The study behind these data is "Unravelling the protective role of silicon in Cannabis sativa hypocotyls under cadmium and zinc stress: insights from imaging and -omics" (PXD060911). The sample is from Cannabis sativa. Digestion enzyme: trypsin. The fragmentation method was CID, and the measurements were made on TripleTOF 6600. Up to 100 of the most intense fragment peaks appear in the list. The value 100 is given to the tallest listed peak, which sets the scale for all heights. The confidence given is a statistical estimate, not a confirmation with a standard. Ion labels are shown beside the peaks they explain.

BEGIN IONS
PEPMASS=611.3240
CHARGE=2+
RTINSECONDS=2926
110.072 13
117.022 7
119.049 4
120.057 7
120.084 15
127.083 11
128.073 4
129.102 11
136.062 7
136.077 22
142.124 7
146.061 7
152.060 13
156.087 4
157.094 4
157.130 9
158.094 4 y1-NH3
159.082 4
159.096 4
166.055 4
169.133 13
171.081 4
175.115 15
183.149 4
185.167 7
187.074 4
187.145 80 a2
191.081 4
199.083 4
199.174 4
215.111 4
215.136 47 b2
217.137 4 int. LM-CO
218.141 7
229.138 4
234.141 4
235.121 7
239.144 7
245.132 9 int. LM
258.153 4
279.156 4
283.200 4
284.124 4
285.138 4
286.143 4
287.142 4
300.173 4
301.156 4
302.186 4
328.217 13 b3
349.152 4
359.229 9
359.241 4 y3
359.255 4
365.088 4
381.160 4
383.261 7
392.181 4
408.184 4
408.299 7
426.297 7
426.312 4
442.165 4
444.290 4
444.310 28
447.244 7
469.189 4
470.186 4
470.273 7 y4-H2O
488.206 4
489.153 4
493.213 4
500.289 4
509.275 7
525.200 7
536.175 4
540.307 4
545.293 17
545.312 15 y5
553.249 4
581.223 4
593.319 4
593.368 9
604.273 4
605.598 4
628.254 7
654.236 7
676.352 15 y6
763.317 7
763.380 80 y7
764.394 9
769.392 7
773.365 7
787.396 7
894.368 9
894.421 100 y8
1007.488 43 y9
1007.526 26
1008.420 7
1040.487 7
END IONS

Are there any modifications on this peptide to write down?
No.

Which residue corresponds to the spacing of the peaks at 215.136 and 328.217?
The gap equals 113.081 and corresponds to leucine or isoleucine (L/I), which has a residue mass of 113.084.

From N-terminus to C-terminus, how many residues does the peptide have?
The peptide is 11 residues long.

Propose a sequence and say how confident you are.
1. TLLMSMGEALR	99%

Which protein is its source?
Sedoheptulose-1,7-bisphosphatase, chloroplastic (G4B88_004180, A0A7J6DMI2), residues 930 to 940 (not unique: other genes encoding it, 3).

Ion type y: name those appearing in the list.
y3, y5, y6, y7, y8 and y9.